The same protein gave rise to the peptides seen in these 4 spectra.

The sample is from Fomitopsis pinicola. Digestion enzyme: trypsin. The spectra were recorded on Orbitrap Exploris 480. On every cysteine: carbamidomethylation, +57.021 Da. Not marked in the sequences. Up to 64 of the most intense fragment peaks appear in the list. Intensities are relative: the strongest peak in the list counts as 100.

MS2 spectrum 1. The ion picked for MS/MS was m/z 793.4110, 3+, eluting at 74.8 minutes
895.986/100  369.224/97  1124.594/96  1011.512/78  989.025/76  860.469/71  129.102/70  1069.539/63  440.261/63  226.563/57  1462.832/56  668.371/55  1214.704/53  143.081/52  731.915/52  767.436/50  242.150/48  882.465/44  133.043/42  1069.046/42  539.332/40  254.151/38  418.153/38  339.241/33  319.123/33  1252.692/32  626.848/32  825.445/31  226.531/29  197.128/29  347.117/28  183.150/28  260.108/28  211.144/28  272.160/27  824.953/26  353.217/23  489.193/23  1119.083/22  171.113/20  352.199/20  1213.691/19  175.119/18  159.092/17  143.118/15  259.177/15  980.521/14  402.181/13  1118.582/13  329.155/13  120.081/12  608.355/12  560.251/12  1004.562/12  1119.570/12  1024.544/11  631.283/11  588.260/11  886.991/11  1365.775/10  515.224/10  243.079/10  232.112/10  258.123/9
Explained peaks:
mz,ion
133.04,imm. C(cam)
143.08,b2
143.12,internal AV-CO
159.09,imm. W
171.11,internal AV
175.12,y1
183.15,internal PL-CO
211.14,internal PL
232.11,internal VC-CO
242.15,b3
258.12,internal WA
260.11,internal VC
319.12,internal CW-CO
339.24,internal PLK
347.12,internal CW
352.20,y3-NH3
369.22,y3
402.18,b4
418.15,internal CWA
440.26,y4
489.19,internal CWAA
539.33,y5
588.26,b5
626.85,y11^2+
668.37,y6
731.92,y13^2+
767.44,y7
824.95,y15^2+
860.47,y16^2+
882.47,y8
886.99,y17-H2O^2+
895.99,y17^2+
980.52,y18-NH3^2+
989.03,y18^2+
1011.51,y9
1069.05,y19^2+
1069.54,y19^2+ isotope
1118.58,y20^2+
1119.08,y20^2+ isotope
1124.59,y10
1252.69,y11
1365.78,y12
1462.83,y13
Candidate: AAVCWAAGEPLKLEDVEVAPPR
Estimated probability: 99%

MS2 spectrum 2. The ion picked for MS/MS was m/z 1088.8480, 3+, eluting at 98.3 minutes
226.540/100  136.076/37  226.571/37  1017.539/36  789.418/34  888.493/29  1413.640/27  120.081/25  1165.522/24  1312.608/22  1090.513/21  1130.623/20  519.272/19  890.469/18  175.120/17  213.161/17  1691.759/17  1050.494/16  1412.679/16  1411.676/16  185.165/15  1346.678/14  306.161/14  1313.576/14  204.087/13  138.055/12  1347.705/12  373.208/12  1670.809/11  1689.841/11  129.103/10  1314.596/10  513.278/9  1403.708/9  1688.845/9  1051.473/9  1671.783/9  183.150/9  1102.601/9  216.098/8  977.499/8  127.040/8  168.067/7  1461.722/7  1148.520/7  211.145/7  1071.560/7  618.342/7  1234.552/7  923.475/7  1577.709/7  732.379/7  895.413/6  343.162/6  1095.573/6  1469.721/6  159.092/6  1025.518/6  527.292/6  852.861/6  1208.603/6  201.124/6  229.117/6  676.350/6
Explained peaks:
mz,ion
120.08,imm. F
136.08,imm. Y
175.12,y1
185.17,internal LV-CO
201.12,internal VE-CO
213.16,internal LV
229.12,internal VE
306.16,y2
343.16,internal DGGL
513.28,b4
519.27,y4
618.34,y5
676.35,b5
732.38,y6
789.42,b6
888.49,b7
890.47,y8
1017.54,b8
1050.49,y9
1130.62,b9
1165.52,y10
1346.68,b11
1403.71,b12
1413.64,y12
1670.81,b15-H2O
1688.85,b15
1689.84,b15 isotope
Candidate: RIQDYLVEITDGGLDYTFDCTGNVNVMR
Estimated probability: 99%

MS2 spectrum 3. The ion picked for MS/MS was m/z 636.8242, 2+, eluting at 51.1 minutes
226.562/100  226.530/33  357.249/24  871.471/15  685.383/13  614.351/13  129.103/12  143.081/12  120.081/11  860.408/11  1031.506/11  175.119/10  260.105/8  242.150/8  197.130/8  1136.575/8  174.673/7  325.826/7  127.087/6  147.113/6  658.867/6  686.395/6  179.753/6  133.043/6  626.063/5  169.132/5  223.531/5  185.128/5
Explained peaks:
mz,ion
129.10,y1-H2O
133.04,imm. C(cam)
143.08,b2
147.11,y1
242.15,b3
357.25,y3
614.35,y6
685.38,y7
871.47,y8
1031.51,y9
Candidate: AAVCWAAGEPLK
Estimated probability: 99%

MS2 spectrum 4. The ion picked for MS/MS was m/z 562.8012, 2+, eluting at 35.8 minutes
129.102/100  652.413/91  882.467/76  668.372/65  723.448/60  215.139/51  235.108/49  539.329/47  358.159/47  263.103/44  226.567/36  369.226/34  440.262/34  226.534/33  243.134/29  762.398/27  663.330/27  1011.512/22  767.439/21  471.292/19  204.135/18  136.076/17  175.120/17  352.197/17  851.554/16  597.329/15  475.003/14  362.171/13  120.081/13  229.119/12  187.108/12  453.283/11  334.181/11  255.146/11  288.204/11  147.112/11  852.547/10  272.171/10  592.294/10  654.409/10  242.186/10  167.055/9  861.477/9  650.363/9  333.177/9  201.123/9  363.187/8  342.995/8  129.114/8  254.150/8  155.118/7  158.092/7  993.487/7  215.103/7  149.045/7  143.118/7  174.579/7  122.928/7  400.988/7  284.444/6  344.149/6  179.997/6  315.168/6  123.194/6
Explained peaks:
mz,ion
129.11,imm. R
158.09,y1-NH3
175.12,y1
215.14,a2
243.13,b2
255.15,y2-NH3
272.17,y2
352.20,y3-NH3
358.16,b3
369.23,y3
440.26,y4
539.33,y5
650.36,y6-H2O
668.37,y6
767.44,y7
882.47,y8
1011.51,y9
Candidate: LEDVEVAPPR
Estimated probability: 99%
Further peaks fit a co-eluting peptide: DFVVAGTASEK [z=2] - y1 147.11, b2 263.10, b3 362.17, y3 363.19, y6 592.29, y7 663.33, y8 762.40

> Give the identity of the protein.
S-(hydroxymethyl)glutathione dehydrogenase (FOMPIDRAFT_1022702, S8EE42, Fomitopsis schrenkii).

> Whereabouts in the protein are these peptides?
AAVCWAAGEPLK (12-23), AAVCWAAGEPLKLEDVEVAPPR (12-33), LEDVEVAPPR (24-33), RIQDYLVEITDGGLDYTFDCTGNVNVMR (252-279).

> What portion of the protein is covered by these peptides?
50 of 378 residues, which is 13%.